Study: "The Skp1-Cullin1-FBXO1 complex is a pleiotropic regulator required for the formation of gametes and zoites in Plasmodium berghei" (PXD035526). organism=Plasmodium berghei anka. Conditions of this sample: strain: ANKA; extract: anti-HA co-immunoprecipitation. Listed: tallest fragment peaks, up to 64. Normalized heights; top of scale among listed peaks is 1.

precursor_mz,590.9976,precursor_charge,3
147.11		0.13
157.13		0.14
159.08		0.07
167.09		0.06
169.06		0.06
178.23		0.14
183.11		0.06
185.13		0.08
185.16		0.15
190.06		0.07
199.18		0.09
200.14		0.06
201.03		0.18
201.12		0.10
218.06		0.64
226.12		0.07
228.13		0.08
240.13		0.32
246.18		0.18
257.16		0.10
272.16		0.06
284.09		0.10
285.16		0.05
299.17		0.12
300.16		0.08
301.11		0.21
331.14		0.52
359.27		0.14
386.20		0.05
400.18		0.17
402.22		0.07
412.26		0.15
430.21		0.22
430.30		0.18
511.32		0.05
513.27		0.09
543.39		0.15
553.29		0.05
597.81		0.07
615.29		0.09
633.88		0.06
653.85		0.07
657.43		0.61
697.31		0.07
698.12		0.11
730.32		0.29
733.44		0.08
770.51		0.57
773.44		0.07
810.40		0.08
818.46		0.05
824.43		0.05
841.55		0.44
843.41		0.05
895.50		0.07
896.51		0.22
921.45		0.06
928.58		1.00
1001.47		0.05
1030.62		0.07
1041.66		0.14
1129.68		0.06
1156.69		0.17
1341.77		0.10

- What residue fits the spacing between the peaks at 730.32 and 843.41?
  Observed 113.09, residue mass 113.08, matched to leucine or isoleucine (L/I).

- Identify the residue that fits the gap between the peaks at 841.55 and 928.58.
  Here the gap is 87.03, a match for serine (S) with its residue mass of 87.03.

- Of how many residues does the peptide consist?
  17 residues in total.

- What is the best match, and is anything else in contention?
  GC[Carbamidomethyl]IVGQDLSALNLALVK (confident)

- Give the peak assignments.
  147.11 (y1), 157.13 (int(AL-CO)), 159.08 (int(SA)), 183.11 (int(LS-H2O)), 185.13 (int(AL)), 190.06 (a2), 200.14 (int(LN-CO)), 201.12 (int(LS)), 218.06 (b2), 228.13 (int(LN)), 246.18 (y2), 272.16 (int(LSA)), 285.16 (int(VGQ)), 299.17 (int(ALN)), 301.11 (int(GQD)), 331.14 (b3), 359.27 (y3), 386.20 (int(SALN)), 400.18 (int(VGQD)), 402.22 (a4), 412.26 (int(ALNL)), 430.21 (b4), 430.30 (y4), 543.39 (y5), 615.29 (b6), 633.88 (y12-H2O++), 657.43 (y6), 730.32 (b7), 770.51 (y7), 841.55 (y8), 843.41 (b8), 928.58 (y9), 1001.47 (b10), 1041.66 (y10), 1156.69 (y11), 1341.77 (y13)